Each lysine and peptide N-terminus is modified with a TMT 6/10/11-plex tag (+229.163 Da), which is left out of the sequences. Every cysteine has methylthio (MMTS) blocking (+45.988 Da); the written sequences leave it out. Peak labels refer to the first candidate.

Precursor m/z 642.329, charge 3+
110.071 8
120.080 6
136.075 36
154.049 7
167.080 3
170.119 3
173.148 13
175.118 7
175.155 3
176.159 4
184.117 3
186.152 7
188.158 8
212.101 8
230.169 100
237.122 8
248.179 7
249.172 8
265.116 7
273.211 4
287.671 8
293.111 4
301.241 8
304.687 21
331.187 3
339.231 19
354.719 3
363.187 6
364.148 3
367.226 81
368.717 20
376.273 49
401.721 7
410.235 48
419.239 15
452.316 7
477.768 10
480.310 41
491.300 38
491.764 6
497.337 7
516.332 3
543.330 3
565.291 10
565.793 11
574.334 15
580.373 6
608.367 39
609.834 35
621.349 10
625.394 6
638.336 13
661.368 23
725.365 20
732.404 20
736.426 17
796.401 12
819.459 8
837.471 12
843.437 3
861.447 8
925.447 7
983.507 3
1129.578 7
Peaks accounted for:
* 376.273 = y1 +K
* 491.300 = y2 +D
* 638.336 = y3 +M[+15.9949]
* 725.365 = y4 +S
* 363.187 = y4^2
* 796.401 = y5 +A
* 925.447 = y6 +E
* 367.226 = b1 +H
* 184.117 = b1^2
* 480.310 = b2 +L
* 608.367 = b3 +Q
* 304.687 = b3^2
* 736.426 = b4 +Q
* 368.717 = b4^2
* 837.471 = b5 +T
* 419.239 = b5^2
* 1129.578 = b7 +YE
* 565.291 = b7^2
* 574.334 = y3-64
* 661.368 = y4-64
* 331.187 = y4-64^2
* 732.404 = y5-64
* 861.447 = y6-64
* 819.459 = b5-18
* 410.235 = b5-18^2
* 983.507 = b6-17
* 491.764 = b6-18^2
* 339.231 = a1
* 452.316 = a2
* 580.373 = a3
* 237.122 = TY-28 internal
* 265.116 = TY internal
* 293.111 = YE internal
* 364.148 = YEA internal
* 110.071 = imm. H
* 136.075 = imm. Y
* 230.169 = cleaved tag
* 565.793 = b7^2 13C
Assignment: HLQQTYEASM[+15.9949]DK (very high)
PTMs: oxidation on M10; Calculated mass: 1923.9766 Da; Cleavages seen: 11 of 11; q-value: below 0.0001; Neutral mass: 1923.965 Da; Order taken from the database: none

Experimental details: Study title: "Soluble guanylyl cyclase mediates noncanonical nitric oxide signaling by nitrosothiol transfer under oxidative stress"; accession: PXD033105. Species in the dataset: Mus musculus and Rattus norvegicus. Proteins were subjected to digestion with trypsin. Analysis was carried out on Q Exactive HF.